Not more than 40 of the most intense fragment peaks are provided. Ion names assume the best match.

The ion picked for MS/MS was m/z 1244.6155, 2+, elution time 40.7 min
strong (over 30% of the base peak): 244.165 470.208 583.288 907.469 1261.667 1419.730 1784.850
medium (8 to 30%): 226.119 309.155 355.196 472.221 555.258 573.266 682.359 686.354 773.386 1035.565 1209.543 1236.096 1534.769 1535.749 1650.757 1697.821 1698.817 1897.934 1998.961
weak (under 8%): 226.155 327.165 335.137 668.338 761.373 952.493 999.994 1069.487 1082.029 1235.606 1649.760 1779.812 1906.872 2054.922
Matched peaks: 226.119 b3; 226.155 KP internal; 309.155 b4-H2O; 327.165 b4; 355.196 PEK internal; 470.208 y3; 472.221 b5-H2O; 573.266 b6-H2O; 583.288 y4; 682.359 y5; 686.354 b7-H2O; 773.386 b8-H2O; 907.469 y7; 999.994 y17 2+; 1035.565 y8; 1069.487 b10; 1209.543 b12-H2O; 1235.606 p-H2O 2+; 1236.096 p-NH3 2+; 1261.667 y10; 1419.730 y12; 1534.769 y13; 1697.821 y14; 1698.817 y14 isotope; 1784.850 y15; 1897.934 y16
Putative peptide: GPATYTLSYDGTPEKPQVLC[Carbamidomethyl]YK
Estimated confidence: highly likely
Modified residues: carbamidomethylation on C20
Theoretical neutral mass: 2487.1992 Da
Error: +6.9 ppm
Share of listed intensity explained: 80%
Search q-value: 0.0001
Protein's organism: Toxoplasma gondii

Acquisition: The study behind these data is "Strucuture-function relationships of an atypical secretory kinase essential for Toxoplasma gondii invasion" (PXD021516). In terms of species, the sample is from Toxoplasma gondii GT1. RON4 immunoprecipitate run into SDS-PAGE gel, in-gel trypsin digestion, nanoLC (Easy nLC 1000, C18) on Q Exactive Plus Orbitrap. Protease for the digest: trypsin. MS instrument: Q Exactive Plus.